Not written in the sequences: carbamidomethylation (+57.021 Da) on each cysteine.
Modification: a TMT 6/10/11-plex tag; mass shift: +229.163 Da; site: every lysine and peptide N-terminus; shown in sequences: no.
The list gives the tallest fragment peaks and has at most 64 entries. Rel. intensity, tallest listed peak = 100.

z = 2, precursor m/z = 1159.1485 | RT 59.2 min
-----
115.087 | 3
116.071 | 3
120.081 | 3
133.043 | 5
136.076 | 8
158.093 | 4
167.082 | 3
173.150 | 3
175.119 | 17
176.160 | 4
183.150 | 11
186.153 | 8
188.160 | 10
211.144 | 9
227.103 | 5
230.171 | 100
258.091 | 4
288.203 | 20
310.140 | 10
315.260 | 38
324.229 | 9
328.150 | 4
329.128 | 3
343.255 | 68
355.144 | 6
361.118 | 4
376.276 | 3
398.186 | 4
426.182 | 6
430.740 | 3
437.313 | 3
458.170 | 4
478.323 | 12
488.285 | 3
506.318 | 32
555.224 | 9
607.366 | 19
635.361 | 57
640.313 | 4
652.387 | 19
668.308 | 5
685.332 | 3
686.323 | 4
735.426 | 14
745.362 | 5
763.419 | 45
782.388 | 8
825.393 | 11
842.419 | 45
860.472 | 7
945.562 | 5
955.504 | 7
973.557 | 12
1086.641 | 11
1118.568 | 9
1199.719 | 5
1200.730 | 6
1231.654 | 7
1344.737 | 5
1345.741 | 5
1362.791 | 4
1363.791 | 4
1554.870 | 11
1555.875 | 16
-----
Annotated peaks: 175.119 is y1, 288.203 is y2, 488.285 is y4, 745.362 is y6, 842.419 is y7, 955.504 is y8, 1118.568 is y9, 1231.654 is y10, 1344.737 is y11, 1554.870 is y13, 343.255 is b1, 506.318 is b2, 635.361 is b3, 763.419 is b4, 860.472 is b5, 973.557 is b6, 1086.641 is b7, 1199.719 is b8, 1362.791 is b9, 158.093 is y1-NH3, 825.393 is y7-NH3, 315.260 is a1, 478.323 is a2, 607.366 is a3, 735.426 is a4, 945.562 is a6, 183.150 is int. PI-CO, 211.144 is int. PI, 258.091 is int. PC, 324.229 is int. PIL, 329.128 is int. PCA, 355.144 is int. PPC, 361.118 is int. CAE, 426.182 is int. PPCA, 437.313 is int. PILI, 458.170 is int. PCAE, 555.224 is int. PPCAE, 668.308 is int. PPCAEL, 133.043 is Imm-C(cam), 136.076 is Imm-Y, 230.171 is tag ion, 1200.730 is b8 isotope, 1345.741 is y11 isotope, 1363.791 is b9 isotope, 1555.875 is y13 isotope
Potential peptides:
1. LYEQPILIYIPPCAELR (confidence 0.99)
Modified residues: only the fixed ones
Monoisotopic mass: 2316.2755 Da
Error: +3.0 ppm
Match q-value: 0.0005
Taxon: Mus musculus
Observed mass: 2316.282 Da

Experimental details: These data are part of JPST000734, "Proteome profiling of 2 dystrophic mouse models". The biological material was derived from Mus musculus. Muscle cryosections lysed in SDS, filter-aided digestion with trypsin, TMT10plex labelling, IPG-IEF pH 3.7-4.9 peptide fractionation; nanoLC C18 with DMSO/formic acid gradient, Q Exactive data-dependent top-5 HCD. Sample details: strain: C57BL/6 background; material: tibialis anterior muscle; health: mixed: healthy and Duchenne muscular dystrophy models; multiplexed genotypes: wild type, mdx, mdx52 (3 mice each); fraction: IEF fraction 47. Cleavage enzyme: trypsin. Fragment spectra were generated by HCD and measured on Q Exactive.